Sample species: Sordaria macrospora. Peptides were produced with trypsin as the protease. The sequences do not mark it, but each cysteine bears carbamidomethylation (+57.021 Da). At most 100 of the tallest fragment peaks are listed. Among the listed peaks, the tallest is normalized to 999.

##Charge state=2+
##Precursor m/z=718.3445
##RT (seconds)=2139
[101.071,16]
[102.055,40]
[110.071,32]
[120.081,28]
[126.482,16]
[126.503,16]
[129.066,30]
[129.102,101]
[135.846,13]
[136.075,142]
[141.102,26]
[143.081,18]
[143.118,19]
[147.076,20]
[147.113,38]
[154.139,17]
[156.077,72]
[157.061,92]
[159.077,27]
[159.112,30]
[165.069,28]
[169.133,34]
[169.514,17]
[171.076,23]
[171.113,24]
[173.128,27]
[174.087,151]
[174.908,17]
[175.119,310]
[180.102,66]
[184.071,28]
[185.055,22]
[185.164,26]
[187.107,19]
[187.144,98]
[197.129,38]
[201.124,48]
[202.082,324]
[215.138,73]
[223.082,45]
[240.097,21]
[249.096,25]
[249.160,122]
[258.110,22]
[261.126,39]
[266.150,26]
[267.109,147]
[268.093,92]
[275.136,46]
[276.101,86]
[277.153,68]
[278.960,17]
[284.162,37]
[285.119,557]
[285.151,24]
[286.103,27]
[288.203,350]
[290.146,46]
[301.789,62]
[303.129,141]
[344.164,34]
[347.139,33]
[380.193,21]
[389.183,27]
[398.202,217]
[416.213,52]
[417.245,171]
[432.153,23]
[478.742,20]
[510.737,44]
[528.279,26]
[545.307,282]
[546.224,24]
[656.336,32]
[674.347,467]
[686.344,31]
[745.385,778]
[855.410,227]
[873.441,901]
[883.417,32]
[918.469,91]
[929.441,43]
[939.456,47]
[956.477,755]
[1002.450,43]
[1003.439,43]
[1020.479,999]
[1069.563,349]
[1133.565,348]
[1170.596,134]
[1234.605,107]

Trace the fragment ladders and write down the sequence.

Charge 2+ and m/z 718.3445 put the neutral mass of the precursor at 1434.674 Da.

The y-ion series, read from the C-terminus, with a start of 19.018 (water plus a proton):
y1 175.119: +156.101 = R
y2 288.203: +113.084 = L/I
y3 417.245: +129.042 = E
y4 545.307: +128.062 = Q
y5 674.347: +129.040 = E
y6 745.385: +71.038 = A
y7 873.441: +128.056 = Q
y8 1020.479: +147.038 = M(+15.99)
y9 1133.565: +113.086 = L/I
y10 1234.605: +101.040 = T
From the end of the y ladder to the whole peptide (MH+): 201.08 = a gap (could be N + S, in either order)

b series, reading in from the N-terminus, initial value a proton (1.007):
b2 202.082: +201.075 = a gap (could be N + S, in either order)
b3 303.129: +101.047 = T
b4 416.213: +113.084 = L/I

Sequence with mass gaps: [201.075]TLM(+15.99)QAEQELR. Read L as L or I.

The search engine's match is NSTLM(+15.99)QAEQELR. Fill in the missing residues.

- NS: calculated 201.075, observed 201.075
Calculated mass 1434.677 Da; observed 1434.674 Da.

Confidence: confident
Fragment assignments: 175.119 [y1], 288.203 [y2], 417.245 [y3], 545.307 [y4], 674.347 [y5], 745.385 [y6], 873.441 [y7], 1020.479 [y8], 510.737 [y8^2], 1133.565 [y9], 1234.605 [y10], 202.082 [b2], 303.129 [b3], 416.213 [b4], 528.279 [y4-NH3], 656.336 [y5-H2O], 956.477 [y8-CH4SO], 1003.439 [y8-NH3], 478.742 [y8-CH4SO^2], 1069.563 [y9-CH4SO], 184.071 [b2-H2O], 185.055 [b2-NH3], 285.119 [b3-H2O], 286.103 [b3-NH3], 398.202 [b4-H2O], 546.224 [b5-NH3], 174.087 [a2], 275.136 [a3], 686.344 [parent-CH4SO^2], 187.144 [int. TL-CO], 197.129 [int. TL-H2O], 215.138 [int. TL], 240.097 [int. EQ-H2O], 258.110 [int. EQ], 261.126 [int. LM(+15.99)], 276.101 [int. M(+15.99)Q], 347.139 [int. M(+15.99)QA], 389.183 [int. LM(+15.99)Q], 101.071 [immonium Q], 102.055 [immonium E]